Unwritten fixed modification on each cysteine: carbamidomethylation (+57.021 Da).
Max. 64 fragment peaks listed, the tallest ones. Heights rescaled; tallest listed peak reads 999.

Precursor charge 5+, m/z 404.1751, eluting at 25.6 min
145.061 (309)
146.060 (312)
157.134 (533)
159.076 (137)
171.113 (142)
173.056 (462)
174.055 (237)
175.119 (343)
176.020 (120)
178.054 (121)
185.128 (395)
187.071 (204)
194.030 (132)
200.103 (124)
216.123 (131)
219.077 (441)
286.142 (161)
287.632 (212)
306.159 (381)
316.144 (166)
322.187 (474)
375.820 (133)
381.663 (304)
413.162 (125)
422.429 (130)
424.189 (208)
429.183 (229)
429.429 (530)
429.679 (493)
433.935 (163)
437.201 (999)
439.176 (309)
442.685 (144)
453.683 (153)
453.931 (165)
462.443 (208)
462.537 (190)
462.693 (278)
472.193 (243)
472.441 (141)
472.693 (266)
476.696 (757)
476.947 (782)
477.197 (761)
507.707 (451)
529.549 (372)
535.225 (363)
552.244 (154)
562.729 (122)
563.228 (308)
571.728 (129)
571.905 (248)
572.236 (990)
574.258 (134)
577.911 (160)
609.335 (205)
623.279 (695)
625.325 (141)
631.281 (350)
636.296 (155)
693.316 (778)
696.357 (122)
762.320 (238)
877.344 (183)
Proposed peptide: IGDQW(+31.99)DKQHDMGHMMR 85%
Calculated mass: 2015.8400 Da
Mass error: -0.5 ppm
Explained intensity: 32%
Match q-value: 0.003
From protein: Fibronectin (FN1, P02751)
Protein's organism: Homo sapiens
Measured neutral mass: 2015.839 Da
Fragment matches:
145.061 (309) n/a
146.060 (312) n/a
157.134 (533) n/a
159.076 (137) n/a
171.113 (142) b(2)
173.056 (462) n/a
174.055 (237) n/a
175.119 (343) y(1)
176.020 (120) n/a
178.054 (121) n/a
185.128 (395) n/a
187.071 (204) n/a
194.030 (132) n/a
200.103 (124) n/a
216.123 (131) n/a
219.077 (441) n/a
286.142 (161) b(3)
287.632 (212) y(4)²⁺
306.159 (381) y(2)
316.144 (166) y(5)²⁺
322.187 (474) n/a
375.820 (133) n/a
381.663 (304) y(6)²⁺
413.162 (125) n/a
422.429 (130) n/a
424.189 (208) y(10)³⁺
429.183 (229) n/a
429.429 (530) n/a
429.679 (493) b(7)-NH3²⁺
433.935 (163) n/a
437.201 (999) y(3)
439.176 (309) y(7)²⁺
442.685 (144) n/a
453.683 (153) n/a
453.931 (165) n/a
462.443 (208) n/a
462.537 (190) y(11)³⁺
462.693 (278) n/a
472.193 (243) n/a
472.441 (141) n/a
472.693 (266) n/a
476.696 (757) n/a
476.947 (782) n/a
477.197 (761) n/a
507.707 (451) y(8)²⁺
529.549 (372) n/a
535.225 (363) y(12)³⁺
552.244 (154) n/a
562.729 (122) y(9)-H2O²⁺
563.228 (308) y(9)-NH3²⁺
571.728 (129) y(9)²⁺
571.905 (248) n/a
572.236 (990) n/a
574.258 (134) y(4)
577.911 (160) y(13)³⁺
609.335 (205) n/a
623.279 (695) n/a
625.325 (141) n/a
631.281 (350) y(5)
636.296 (155) n/a
693.316 (778) n/a
696.357 (122) n/a
762.320 (238) y(6)
877.344 (183) y(7)

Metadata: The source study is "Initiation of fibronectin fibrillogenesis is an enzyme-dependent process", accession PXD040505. Taxonomy: Homo sapiens. The protease used was trypsin. Ion dissociation was performed by HCD.